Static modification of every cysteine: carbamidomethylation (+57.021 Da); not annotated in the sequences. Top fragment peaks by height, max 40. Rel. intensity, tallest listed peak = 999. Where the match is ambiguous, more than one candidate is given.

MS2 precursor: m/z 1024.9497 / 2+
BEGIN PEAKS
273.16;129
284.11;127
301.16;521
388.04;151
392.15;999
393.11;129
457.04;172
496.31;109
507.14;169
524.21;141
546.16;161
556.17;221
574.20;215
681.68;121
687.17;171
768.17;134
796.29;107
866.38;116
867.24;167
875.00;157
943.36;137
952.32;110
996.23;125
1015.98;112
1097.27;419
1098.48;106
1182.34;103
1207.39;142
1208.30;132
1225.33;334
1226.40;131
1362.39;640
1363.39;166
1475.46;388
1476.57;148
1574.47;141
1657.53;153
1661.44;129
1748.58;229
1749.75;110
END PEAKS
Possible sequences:
1. YHSSVLHQTEVTCN(+0.98)GCR, 99%
PTMs: deamidation on N14
Precursor error: +0.4 ppm
Matched intensity: 88%
Bond coverage: 13 of 16
Order taken from the database: T12-C13, G15-R17
Marked peaks: y3 = 392.15, y11 = 1362.39, b2 = 301.16, y9 = 1097.27, y12 = 1475.46, y10 = 1225.33, y15 = 1748.58, b5-H2O = 556.17, b5 = 574.20, b4-H2O = 457.04, b6 = 687.17, y4 = 507.14, y7 = 867.24, y11 isotope = 1363.39, a5 = 546.16, y15++ = 875.00, b14 = 1657.53, b3 = 388.04, y12 isotope = 1476.57, y10-H2O = 1207.39, y13 = 1574.47, y16++ = 943.36, y6 = 768.17, y10 isotope = 1226.40, y3 isotope = 393.11, y8 = 996.23, y11++ = 681.68, p-H2O++ = 1015.98, b8 = 952.32, y15 isotope = 1749.75, a7 = 796.29, b10 = 1182.34

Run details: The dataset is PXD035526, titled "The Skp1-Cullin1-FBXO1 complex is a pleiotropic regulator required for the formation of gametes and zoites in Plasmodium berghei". The sample was prepared from Plasmodium berghei anka. Formaldehyde-fixed parasites lysed in RIPA, anti-HA magnetic bead immunoprecipitation, on-bead urea reduction/alkylation and trypsin digestion, C18 desalting; nanoLC-ESI-MS/MS DDA on Q Exactive Plus or Orbitrap Fusion Lumos, 90 min C18 gradient. Conditions of this sample: strain: ANKA; extract: anti-HA co-immunoprecipitation. Fragment masses are of low resolution, good to about 0.5 m/z.